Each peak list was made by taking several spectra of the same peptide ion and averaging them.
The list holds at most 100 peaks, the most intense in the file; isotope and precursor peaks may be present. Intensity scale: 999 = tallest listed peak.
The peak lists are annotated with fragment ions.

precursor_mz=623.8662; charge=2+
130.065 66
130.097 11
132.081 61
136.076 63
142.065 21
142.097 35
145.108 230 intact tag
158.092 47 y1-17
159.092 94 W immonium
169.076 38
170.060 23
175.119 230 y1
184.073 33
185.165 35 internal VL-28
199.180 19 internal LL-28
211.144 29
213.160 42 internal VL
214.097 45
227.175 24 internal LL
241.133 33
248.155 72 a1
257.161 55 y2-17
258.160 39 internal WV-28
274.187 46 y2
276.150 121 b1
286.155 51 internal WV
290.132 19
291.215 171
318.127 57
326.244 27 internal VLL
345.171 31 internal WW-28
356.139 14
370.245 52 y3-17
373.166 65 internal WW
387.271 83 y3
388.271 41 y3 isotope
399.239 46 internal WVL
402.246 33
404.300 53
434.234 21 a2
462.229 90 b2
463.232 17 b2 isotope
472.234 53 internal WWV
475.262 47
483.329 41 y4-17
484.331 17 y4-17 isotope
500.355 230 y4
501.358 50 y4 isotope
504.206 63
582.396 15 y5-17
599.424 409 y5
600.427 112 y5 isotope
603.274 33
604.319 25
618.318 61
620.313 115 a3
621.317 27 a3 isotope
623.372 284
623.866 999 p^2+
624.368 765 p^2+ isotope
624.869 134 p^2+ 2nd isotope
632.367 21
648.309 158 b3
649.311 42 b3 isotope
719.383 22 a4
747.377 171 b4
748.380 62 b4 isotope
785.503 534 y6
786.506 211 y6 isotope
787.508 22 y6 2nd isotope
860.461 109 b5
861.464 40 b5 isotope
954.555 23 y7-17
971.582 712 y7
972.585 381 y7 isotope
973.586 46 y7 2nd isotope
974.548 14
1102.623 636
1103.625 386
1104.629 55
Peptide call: [iTRAQ4plex]-MWWVLLVR (prob. 0.99)
Monoisotopic mass: 1245.7178 Da | Residues whose order the peaks leave open: none

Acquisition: Species of origin: Plasmodium falciparum. Ion dissociation was performed by HCD.